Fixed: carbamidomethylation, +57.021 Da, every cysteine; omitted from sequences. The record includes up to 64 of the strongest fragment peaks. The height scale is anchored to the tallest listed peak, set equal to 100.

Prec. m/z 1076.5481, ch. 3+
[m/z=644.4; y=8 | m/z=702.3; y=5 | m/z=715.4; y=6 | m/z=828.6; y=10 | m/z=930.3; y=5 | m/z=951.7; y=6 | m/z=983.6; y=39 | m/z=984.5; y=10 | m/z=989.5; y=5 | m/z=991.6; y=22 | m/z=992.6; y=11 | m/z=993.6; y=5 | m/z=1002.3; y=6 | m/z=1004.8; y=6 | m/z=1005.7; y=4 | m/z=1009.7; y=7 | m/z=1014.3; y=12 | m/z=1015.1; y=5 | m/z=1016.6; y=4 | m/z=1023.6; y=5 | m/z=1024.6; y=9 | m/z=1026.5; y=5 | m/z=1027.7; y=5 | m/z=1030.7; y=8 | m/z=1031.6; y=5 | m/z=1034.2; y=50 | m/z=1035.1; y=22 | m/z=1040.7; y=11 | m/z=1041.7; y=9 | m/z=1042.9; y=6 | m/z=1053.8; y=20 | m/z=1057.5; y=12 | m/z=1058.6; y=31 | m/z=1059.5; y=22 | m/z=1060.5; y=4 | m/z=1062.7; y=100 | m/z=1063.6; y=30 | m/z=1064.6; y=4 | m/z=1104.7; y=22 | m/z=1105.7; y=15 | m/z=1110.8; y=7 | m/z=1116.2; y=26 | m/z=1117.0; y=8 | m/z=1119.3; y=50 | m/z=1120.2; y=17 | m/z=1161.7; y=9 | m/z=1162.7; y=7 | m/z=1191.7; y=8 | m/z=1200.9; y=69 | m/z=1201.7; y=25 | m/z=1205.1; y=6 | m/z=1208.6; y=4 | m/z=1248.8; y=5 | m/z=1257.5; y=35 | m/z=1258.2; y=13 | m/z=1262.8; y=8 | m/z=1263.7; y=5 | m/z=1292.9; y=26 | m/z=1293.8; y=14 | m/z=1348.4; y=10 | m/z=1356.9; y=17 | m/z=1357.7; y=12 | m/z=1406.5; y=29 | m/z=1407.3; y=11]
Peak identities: 983.6 -> y18^2+, 1034.2 -> y19^2+ +T, 1062.7 -> y20^2+ +G, 1119.3 -> y21^2+ +L, 1200.9 -> y22^2+ +Y, 1257.5 -> y23^2+ +L, 1356.9 -> y25^2+ +QA, 1406.5 -> y26^2+ +V, 644.4 -> b6, 715.4 -> b7 +A, 828.6 -> b8 +L, 991.6 -> b9 +Y, 1104.7 -> b10 +L, 1161.7 -> b11 +G, 1262.8 -> b12 +T, 1053.8 -> y20-H2O^2+, 1191.7 -> y22-H2O^2+, 1292.9 -> y24^2+ or y11, 992.6 -> b9 iso1, 1105.7 -> b10 iso1, 1162.7 -> b11 iso1, 1263.7 -> b12 iso1
ID: FVGIVQALYLGTPASFEAAVEPFKPDADM(+15.99)K (prob. 90%)
Theoretical neutral mass: 3226.6260 Da
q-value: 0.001
Protein match: Uteroglobin (A0A9L0R2T0)
Species: Equus caballus
Residues the ladder does not order: F1-I4, P13-K30

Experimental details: The sample analysed here came from Equus caballus. Peptides were produced with trypsin as the protease. Analysis was carried out on Orbitrap Fusion. Fragment tolerance: 0.5 m/z.